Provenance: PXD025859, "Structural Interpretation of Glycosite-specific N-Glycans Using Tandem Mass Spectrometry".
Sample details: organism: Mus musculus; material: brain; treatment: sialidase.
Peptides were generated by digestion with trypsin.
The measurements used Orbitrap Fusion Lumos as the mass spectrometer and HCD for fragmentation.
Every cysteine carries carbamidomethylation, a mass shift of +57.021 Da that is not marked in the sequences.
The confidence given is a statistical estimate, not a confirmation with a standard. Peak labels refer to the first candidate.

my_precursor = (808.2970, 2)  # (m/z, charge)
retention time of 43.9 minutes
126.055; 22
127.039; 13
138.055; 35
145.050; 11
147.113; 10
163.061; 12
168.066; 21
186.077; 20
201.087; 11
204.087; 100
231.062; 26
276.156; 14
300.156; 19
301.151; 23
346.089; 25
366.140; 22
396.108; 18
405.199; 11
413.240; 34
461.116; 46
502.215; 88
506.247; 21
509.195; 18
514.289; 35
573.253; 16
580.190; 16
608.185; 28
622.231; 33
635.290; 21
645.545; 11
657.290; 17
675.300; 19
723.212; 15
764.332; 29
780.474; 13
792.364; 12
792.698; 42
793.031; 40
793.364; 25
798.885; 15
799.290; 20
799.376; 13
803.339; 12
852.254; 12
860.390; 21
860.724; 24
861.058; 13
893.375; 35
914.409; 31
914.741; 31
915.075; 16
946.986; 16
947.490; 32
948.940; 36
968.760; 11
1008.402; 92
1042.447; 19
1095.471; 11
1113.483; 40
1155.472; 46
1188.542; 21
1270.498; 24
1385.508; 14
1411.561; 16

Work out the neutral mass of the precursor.
The calculation (m/z − 1.00728) × 2 returns 1614.579 Da.

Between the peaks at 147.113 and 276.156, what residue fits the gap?
They sit 129.043 apart, and that matches glutamate (E) (residue mass 129.043).

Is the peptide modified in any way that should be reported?
No reportable modification.

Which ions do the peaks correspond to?
147.113 y1 +K, 276.156 y2 +E, 405.199 y3 +E, 506.247 y4 +T, 635.290 y5 +E, 764.332 y6 +E, 893.375 y7 +E, 1008.402 y8 +D, 1155.472 y9 +F, 1270.498 y10 +D, 231.062 b2 +DD, 346.089 b3 +D, 461.116 b4 +D, 608.185 b5 +F, 723.212 b6 +D, 852.254 b7 +E, 580.190 a5, 799.290 precursor-H2O++

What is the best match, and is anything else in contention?
DDDDFDEEETEEK, near certain

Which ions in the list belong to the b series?
b2, b3, b4, b5, b6 and b7.

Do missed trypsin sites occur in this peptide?
There are none.